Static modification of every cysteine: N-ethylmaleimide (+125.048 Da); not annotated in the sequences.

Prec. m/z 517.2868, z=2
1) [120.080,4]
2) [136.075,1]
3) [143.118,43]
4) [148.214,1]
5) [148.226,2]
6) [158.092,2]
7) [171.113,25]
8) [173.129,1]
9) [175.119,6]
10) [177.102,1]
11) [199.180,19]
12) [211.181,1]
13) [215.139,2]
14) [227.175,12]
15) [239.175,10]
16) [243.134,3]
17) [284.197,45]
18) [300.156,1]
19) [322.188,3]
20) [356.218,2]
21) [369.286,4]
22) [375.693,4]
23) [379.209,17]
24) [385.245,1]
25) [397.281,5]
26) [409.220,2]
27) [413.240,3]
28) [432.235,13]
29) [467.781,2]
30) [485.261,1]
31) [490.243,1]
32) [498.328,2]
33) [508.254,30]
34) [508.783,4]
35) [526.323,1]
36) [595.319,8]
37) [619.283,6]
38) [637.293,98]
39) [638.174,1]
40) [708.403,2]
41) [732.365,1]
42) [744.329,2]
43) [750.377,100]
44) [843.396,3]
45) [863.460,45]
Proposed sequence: GLLLEEGFR (high, 99%)
Share of listed intensity explained: 91%; Bond coverage: 7 of 8; Residues whose order the peaks leave open: G1-L2
Interpreted peaks:
| m/z | ion |
|---|---|
| 120.080 | F immonium |
| 143.118 | a2 |
| 158.092 | y1-NH3 |
| 171.113 | b2 |
| 175.119 | y1 |
| 199.180 | internal LL-CO |
| 215.139 | internal LE-CO |
| 227.175 | internal LL |
| 243.134 | internal LE |
| 284.197 | b3 |
| 322.188 | y2 |
| 356.218 | internal LLE |
| 369.286 | a4 |
| 375.693 | y6(2+) |
| 379.209 | y3 |
| 397.281 | b4 |
| 432.235 | y7(2+) |
| 485.261 | internal LLEE |
| 490.243 | y4-H2O |
| 498.328 | a5 |
| 508.254 | y4 |
| 526.323 | b5 |
| 619.283 | y5-H2O |
| 637.293 | y5 |
| 732.365 | y6-H2O |
| 750.377 | y6 |
| 863.460 | y7 |

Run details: Species in the dataset: Yarrowia lipolytica and Rhodotorula toruloides. Experimental condition: strain: IFO0880; material: cells; method: label-free data-dependent acquisition, Orbitrap Fusion Lumos. Protein cleavage by trypsin. Frag. method: HCD.